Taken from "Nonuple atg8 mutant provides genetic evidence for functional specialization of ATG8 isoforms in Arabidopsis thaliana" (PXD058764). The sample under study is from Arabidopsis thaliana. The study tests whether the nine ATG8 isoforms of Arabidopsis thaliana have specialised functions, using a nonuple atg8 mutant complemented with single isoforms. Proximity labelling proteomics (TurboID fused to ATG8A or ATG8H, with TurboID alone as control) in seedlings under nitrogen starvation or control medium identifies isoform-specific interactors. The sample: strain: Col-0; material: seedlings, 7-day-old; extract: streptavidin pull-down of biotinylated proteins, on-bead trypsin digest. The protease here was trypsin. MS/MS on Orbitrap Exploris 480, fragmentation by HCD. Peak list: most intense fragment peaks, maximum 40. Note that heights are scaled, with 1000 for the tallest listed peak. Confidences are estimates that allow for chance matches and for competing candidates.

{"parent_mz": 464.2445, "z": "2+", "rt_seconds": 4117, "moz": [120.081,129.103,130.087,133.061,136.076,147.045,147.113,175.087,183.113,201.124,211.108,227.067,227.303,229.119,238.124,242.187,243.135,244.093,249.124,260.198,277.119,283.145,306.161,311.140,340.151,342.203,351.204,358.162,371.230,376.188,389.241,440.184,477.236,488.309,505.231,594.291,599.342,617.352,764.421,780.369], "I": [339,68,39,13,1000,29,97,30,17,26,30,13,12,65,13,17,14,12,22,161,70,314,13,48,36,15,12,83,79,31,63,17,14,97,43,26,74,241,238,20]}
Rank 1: YFEVELK (confidence 99%)
Calculated mass: 926.4749 Da
Intensity explained: 94%
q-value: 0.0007
Residues whose order the peaks leave open: none
Identified fragments: 120.081 immonium F, 129.103 y1-18, 130.087 y1-17, 136.076 immonium Y, 147.113 y1, 201.124 int. EV-28, 211.108 int. EV-18, 229.119 int. EV, 242.187 y2-18, 243.135 int. EL, 249.124 int. FE-28, 260.198 y2, 277.119 int. FE, 283.145 a2, 311.140 b2, 340.151 int. EVE-18, 342.203 int. VEL, 358.162 int. EVE, 371.230 y3-18, 376.188 int. FEV, 389.241 y3, 440.184 b3, 488.309 y4, 505.231 int. FEVE, 599.342 y5-18, 617.352 y5, 764.421 y6